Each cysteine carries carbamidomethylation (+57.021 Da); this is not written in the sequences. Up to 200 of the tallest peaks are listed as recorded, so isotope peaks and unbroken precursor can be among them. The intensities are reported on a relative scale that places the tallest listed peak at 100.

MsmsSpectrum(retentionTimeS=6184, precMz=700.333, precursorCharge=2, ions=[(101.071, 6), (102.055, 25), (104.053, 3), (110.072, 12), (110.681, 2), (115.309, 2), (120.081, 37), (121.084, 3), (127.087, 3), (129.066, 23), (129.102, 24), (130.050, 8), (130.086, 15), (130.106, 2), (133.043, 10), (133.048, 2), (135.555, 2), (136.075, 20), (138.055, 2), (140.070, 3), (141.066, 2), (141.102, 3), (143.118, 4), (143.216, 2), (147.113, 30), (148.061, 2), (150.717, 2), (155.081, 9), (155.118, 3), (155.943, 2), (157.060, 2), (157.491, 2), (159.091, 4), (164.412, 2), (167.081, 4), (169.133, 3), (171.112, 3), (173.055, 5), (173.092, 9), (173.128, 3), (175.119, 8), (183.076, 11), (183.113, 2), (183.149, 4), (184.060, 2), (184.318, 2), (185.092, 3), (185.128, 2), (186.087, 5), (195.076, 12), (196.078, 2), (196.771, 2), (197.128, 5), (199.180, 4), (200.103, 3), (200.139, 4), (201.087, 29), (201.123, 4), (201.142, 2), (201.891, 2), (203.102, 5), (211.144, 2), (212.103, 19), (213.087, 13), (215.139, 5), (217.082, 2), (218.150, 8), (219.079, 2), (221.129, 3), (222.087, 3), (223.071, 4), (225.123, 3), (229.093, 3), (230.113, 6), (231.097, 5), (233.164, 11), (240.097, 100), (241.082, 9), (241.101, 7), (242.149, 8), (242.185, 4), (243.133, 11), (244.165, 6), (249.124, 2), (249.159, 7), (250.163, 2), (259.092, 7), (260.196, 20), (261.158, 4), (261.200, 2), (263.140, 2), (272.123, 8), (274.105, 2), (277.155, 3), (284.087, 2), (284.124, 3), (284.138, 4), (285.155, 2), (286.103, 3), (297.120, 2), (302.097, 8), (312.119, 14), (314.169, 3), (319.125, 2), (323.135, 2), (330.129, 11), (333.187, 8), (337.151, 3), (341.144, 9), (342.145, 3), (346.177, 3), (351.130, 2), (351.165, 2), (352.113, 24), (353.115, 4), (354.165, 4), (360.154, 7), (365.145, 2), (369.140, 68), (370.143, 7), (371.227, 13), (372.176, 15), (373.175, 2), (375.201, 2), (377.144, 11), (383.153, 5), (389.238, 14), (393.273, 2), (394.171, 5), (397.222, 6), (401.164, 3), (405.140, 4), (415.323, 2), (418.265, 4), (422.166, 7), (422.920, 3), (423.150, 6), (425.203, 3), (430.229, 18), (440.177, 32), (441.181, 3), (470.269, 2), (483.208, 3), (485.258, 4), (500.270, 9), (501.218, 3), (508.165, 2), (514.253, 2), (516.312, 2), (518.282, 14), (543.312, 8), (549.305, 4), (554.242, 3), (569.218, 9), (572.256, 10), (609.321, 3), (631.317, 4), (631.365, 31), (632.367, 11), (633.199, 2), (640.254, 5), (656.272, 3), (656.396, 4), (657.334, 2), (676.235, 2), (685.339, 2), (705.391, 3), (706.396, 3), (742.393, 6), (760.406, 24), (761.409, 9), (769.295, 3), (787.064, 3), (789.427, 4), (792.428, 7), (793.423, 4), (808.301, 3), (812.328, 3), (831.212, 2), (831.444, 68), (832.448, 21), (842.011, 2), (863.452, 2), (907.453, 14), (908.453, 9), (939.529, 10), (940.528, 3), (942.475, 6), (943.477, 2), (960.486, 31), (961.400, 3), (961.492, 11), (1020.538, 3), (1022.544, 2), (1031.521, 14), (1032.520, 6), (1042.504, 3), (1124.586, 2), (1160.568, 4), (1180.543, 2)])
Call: [Gln->pyro-Glu]-QQEAEAELEELK
Probability correct: 99%
PTMs: cyclisation to pyroglutamate on the N-terminus
Intensity explained: 59%
Cleavages seen: 10 of 11
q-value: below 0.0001
Source protein: Non-muscle caldesmon (cald1a, A0A8C4HGR1)
Species: Dicentrarchus labrax
Measured neutral mass: 1398.651 Da
Order taken from the database: Q1-Q2
Labelled peaks:
- 101.071: Q immonium
- 102.055: E immonium
- 129.102: y_1-H2O
- 130.086: y_1-NH3
- 130.106: y_1-H2O iso1
- 147.113: y_1
- 173.092: internal-EA-CO
- 183.076: internal-EA-H2O
- 201.087: internal-EA
- 212.103: a_2
- 215.139: internal-EL-CO
- 222.087: b_2-H2O
- 223.071: b_2-NH3
- 225.123: internal-EL-H2O
- 231.097: internal-EE-CO
- 240.097: b_2
- 241.082: internal-EE-H2O
- 241.101: b_2 iso1
- 242.185: y_2-H2O
- 243.133: internal-EL
- 259.092: internal-EE
- 260.196: y_2
- 261.200: y_2 iso1
- 272.123: internal-AEA
- 312.119: internal-EAE-H2O
- 314.169: internal-AEL
- 330.129: internal-EAE
- 341.144: a_3
- 342.145: a_3 iso1
- 351.130: b_3-H2O
- 352.113: b_3-NH3
- 353.115: b_3-NH3 iso1
- 354.165: internal-ELE-H2O
- 369.140: b_3
- 370.143: b_3 iso1
- 371.227: y_3-H2O
- 372.176: internal-ELE
- 373.175: internal-ELE iso1
- 389.238: y_3
- 401.164: internal-EAEA
- 422.166: b_4-H2O
- 423.150: b_4-NH3
- 440.177: b_4
- 441.181: b_4 iso1
- 485.258: internal-LEEL
- 500.270: y_4-H2O
- 501.218: internal-ELEE
- 518.282: y_4
- 569.218: b_5
- 631.365: y_5
- 632.367: y_5 iso1
- 640.254: b_6
- 742.393: y_6-H2O
- 760.406: y_6
- 761.409: y_6 iso1
- 769.295: b_7
- 831.444: y_7
- 832.448: y_7 iso1
- 942.475: y_8-H2O
- 943.477: y_8-H2O iso1
- 960.486: y_8
- 961.492: y_8 iso1
- 1031.521: y_9
- 1032.520: y_9 iso1
- 1160.568: y_10

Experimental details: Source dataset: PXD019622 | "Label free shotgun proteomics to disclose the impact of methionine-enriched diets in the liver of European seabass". The sample was obtained from Dicentrarchus labrax. The sample: material: liver; time: 85 days of feeding. Enzyme: trypsin. Acquisition was done on Q Exactive.